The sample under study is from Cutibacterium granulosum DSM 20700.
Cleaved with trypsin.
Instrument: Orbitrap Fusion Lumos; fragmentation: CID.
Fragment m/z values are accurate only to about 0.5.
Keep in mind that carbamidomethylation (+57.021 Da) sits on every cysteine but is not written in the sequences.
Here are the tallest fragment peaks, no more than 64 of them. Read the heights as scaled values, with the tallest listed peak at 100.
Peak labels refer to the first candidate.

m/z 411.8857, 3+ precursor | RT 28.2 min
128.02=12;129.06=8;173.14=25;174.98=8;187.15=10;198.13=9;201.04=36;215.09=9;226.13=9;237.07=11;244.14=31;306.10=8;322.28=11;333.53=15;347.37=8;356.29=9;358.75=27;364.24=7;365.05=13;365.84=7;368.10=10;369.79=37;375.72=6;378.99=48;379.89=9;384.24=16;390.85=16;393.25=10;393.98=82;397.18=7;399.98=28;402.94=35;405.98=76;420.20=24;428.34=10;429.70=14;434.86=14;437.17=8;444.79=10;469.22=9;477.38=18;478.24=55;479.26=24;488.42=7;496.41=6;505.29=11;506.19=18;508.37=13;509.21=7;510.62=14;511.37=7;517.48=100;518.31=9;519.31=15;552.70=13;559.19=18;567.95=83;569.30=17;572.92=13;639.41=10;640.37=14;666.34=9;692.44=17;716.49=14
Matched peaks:
* 174.98 = y1
* 478.24 = y4
* 692.44 = y6
* 517.48 = y9(2+)
* 567.95 = y10(2+)
* 201.04 = b2
* 322.28 = b6(2+)
* 428.34 = b8(2+)
* 215.09 = y2-17
* 369.79 = b7-18(2+)
* 173.14 = a2
* 405.98 = prec-18(3+)
* 479.26 = y4 M+1
Possible identities: {"VTM(+15.99)GHTLVFGR": "95%"}
Elemental formula: C54H88N16O15S | Theoretical neutral mass: 1232.6336 Da | Error: +1.4 ppm | Explained intensity: 39% | Cleavages seen: 7 of 10 | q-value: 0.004 | Observed mass: 1232.635 Da